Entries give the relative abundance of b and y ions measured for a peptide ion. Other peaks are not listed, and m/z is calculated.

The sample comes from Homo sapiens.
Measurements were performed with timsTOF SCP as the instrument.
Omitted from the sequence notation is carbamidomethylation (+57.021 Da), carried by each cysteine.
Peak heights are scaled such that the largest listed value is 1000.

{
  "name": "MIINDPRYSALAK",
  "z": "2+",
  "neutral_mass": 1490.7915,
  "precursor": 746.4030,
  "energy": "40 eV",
  "peaks": [[331.234,582,"y3"],[358.216,1000,"b3"],[587.286,927,"b5"],[652.366,691,"y6"],[808.468,491,"y7"],[840.440,373,"b7"],[905.520,682,"y8"],[1134.590,327,"y10"],[1161.572,91,"b10"],[1247.674,609,"y11"]]
}

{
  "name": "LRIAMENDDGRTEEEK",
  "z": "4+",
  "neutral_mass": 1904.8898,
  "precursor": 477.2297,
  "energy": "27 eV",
  "peaks": [[270.192,573,"b2"],[276.155,281,"y2"],[383.277,451,"b3"],[405.198,607,"y3"],[424.709,815,"y7^2+"],[454.314,1000,"b4"],[482.223,408,"y8^2+"],[539.736,699,"y9^2+"],[585.354,937,"b5"],[596.757,680,"y10^2+"],[635.288,267,"y5"],[661.279,743,"y11^2+"],[714.397,291,"b6"],[726.799,520,"y12^2+"],[791.389,204,"y6"],[848.411,398,"y7"],[1078.465,117,"y9"]]
}

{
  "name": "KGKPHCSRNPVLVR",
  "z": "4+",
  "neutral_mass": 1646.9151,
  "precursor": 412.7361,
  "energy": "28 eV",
  "peaks": [[274.187,159,"y2"],[292.200,179,"y5^2+"],[314.219,183,"b3"],[387.271,714,"y3"],[398.200,260,"b7^2+"],[427.272,177,"y7^2+"],[470.788,548,"y8^2+"],[476.251,85,"b8^2+"],[486.340,437,"y4"],[533.272,262,"b9^2+"],[550.803,729,"y9^2+"],[583.393,542,"y5"],[619.333,753,"y10^2+"],[631.333,221,"b11^2+"],[667.859,1000,"y11^2+"],[687.875,225,"b12^2+"],[697.436,352,"y6"],[708.361,140,"b6"],[940.569,81,"y8"],[1100.599,151,"y9"]]
}

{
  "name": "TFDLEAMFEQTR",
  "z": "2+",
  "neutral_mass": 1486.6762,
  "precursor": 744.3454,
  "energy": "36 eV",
  "peaks": [[404.225,916,"y3"],[606.277,769,"b5"],[680.336,1000,"y5"],[811.377,568,"y6"],[882.414,421,"y7"],[955.423,642,"b8"],[1011.456,442,"y8"]]
}

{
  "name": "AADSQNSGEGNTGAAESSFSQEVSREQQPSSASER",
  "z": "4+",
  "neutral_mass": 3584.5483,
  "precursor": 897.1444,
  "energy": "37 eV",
  "peaks": [[345.140,557,"b4"],[367.177,1000,"y7^2+"],[391.194,443,"y3"],[431.207,593,"y8^2+"],[473.199,413,"b5"],[549.263,491,"y5"],[587.242,377,"b6"],[636.295,551,"y6"],[637.808,904,"y11^2+"],[674.274,449,"b7"],[681.324,881,"y12^2+"],[730.858,359,"y13^2+"],[731.295,599,"b8"],[733.348,731,"y7"],[859.409,659,"y15^2+"],[860.338,401,"b9"],[861.406,611,"y8"],[902.925,677,"y16^2+"],[976.459,521,"y17^2+"],[989.465,449,"y9"],[1019.975,431,"y18^2+"],[1031.402,718,"b11"],[1063.491,545,"y19^2+"],[1118.507,353,"y10"],[1128.012,659,"y20^2+"],[1132.450,222,"b12"],[1163.531,653,"y21^2+"],[1189.472,347,"b13"],[1234.531,545,"b25^2+"],[1260.509,198,"b14"],[1299.053,695,"b26^2+"]]
}